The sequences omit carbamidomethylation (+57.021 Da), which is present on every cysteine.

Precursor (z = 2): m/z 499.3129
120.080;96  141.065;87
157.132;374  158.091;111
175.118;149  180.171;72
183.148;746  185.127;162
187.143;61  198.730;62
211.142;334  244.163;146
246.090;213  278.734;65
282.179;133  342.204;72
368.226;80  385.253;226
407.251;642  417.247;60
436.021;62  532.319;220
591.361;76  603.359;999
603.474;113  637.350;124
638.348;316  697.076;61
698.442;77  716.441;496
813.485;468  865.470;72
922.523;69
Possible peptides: {"ALPLAFPLR": "very strong"}
Formula: C49H80N12O10
Calculated mass: 996.6120 Da
Precursor mass error: -0.8 ppm
Explained intensity: 74%
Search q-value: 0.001
Precursor neutral mass: 996.611 Da
Stretches of unproven order: A1-L2, P7-L8
What each peak is: 120.080 [immonium F]; 157.132 [a2]; 158.091 [y1-NH3]; 175.118 [y1]; 183.148 [int. LP-CO]; 185.127 [b2]; 211.142 [int. LP]; 282.179 [b3]; 368.226 [y3-NH3]; 385.253 [y3]; 407.251 [y7++]; 532.319 [y4]; 603.359 [y5]; 716.441 [y6]; 813.485 [y7]

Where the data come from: The proteins underwent trypsin digestion. Recorded with HCD fragmentation (instrument: Orbitrap Exploris 480).